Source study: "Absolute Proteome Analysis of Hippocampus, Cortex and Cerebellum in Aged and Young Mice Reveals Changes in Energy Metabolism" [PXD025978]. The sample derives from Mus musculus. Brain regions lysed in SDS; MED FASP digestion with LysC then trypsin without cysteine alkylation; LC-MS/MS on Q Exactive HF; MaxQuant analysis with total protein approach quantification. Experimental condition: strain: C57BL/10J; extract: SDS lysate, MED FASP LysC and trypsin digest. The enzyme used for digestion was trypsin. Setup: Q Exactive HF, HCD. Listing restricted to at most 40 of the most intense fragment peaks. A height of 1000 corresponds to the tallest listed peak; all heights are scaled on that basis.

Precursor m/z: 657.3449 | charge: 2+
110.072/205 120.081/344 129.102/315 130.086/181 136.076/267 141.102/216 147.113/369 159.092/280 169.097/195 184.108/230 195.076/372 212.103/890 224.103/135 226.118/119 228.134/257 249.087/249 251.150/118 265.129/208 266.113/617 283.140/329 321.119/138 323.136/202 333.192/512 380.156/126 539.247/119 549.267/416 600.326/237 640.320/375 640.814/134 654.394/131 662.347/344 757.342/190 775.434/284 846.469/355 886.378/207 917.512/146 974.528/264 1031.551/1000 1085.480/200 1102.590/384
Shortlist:
1. NPAGGAALLSEWK (confidence 0.99)
PTMs: none
Monoisotopic mass: 1312.6776 Da
Matched intensity: 74%
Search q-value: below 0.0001
Protein match: Sphingomyelin phosphodiesterase 3 (Smpd3, Q9JJY3)
Position in protein: 104-116
Neutral mass: 1312.675 Da
Labelled peaks: {"y1-18": 129.102, "y1-17": 130.086, "internal PA-28": 141.102, "y1": 147.113, "immonium W": 159.092, "internal PA": 169.097, "a2": 184.108, "b2-17": 195.076, "b2": 212.103, "internal PAG": 226.118, "b3-18": 265.129, "b3-17": 266.113, "b3": 283.140, "b4-17": 323.136, "y2": 333.192, "b5-17": 380.156, "y4": 549.267, "y12^2+": 600.326, "y5": 662.347, "y6": 775.434, "y7": 846.469, "y8": 917.512, "y9": 974.528, "y10": 1031.551, "y11": 1102.590}